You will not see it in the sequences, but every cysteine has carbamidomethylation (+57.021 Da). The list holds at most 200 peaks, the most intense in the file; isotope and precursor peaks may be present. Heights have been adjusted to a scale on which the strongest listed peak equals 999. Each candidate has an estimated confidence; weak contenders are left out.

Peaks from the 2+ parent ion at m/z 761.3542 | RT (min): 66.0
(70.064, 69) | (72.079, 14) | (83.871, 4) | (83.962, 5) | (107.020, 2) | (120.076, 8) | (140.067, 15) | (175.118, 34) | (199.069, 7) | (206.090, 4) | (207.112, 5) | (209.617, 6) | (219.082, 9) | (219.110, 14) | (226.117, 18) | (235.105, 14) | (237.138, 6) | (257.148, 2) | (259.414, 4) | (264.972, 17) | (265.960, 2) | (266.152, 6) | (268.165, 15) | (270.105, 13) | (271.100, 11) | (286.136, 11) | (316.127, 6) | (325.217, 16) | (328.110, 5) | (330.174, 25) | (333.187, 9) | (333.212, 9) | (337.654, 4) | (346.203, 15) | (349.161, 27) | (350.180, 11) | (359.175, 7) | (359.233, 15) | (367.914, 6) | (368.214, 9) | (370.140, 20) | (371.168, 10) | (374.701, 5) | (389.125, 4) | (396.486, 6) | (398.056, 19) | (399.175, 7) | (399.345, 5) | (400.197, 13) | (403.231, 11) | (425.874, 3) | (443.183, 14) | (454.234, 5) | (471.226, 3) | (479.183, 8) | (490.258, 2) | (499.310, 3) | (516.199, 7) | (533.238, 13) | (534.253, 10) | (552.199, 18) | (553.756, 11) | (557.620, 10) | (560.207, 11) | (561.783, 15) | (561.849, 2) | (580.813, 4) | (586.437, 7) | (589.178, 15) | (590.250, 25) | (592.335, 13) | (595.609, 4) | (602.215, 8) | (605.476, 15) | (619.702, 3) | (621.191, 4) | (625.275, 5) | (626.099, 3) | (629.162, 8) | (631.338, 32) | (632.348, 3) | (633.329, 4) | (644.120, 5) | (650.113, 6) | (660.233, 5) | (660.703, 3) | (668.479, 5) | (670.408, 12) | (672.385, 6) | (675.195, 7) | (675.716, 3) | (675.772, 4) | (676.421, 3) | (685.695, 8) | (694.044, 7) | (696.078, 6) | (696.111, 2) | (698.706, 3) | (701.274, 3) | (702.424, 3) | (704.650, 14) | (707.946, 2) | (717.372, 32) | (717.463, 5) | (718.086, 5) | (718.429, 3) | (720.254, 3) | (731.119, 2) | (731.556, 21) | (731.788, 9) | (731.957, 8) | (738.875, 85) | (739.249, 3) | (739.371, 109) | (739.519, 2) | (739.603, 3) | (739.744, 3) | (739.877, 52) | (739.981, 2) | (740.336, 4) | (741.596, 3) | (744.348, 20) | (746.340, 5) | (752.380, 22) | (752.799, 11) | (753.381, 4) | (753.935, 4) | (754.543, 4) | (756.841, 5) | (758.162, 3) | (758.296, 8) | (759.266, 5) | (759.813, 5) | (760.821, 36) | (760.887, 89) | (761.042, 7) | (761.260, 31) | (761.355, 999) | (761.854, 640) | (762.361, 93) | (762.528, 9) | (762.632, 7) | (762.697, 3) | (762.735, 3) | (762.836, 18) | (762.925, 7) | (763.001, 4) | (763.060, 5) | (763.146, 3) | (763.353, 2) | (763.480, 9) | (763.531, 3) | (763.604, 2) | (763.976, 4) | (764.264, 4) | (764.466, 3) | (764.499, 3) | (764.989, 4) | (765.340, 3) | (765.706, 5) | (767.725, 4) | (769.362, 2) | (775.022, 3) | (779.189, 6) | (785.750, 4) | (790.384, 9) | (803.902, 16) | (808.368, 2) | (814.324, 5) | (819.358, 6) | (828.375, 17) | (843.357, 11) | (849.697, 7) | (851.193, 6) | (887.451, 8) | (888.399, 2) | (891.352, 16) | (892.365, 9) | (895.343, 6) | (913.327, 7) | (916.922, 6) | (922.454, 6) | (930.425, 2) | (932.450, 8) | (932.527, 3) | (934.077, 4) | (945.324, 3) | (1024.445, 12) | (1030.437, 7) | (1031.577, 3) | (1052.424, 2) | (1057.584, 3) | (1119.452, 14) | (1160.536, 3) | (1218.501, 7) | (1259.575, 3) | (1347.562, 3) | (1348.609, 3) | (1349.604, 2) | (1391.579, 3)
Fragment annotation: nothing assigned
Candidate sequences: unassigned
Observed mass: 1520.694 Da

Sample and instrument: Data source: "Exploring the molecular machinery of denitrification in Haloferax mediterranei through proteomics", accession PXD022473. This one is from Haloferax mediterranei ATCC 33500. Sample conditions: strain: R-4 (ATCC 33500); material: membrane fraction (detergent micelles); genotype: wild type; treatment: anaerobic with 50 mM nitrate (denitrifying); time: 6 days anaerobic incubation; medium: 20% salt water with 0.5% yeast extract; extract: Triton X-100 solubilised membrane proteins; method: reversed-phase peptide LC, positive ESI QTOF, Auto MS/MS. The digesting enzyme was trypsin. Ion dissociation was performed by CID.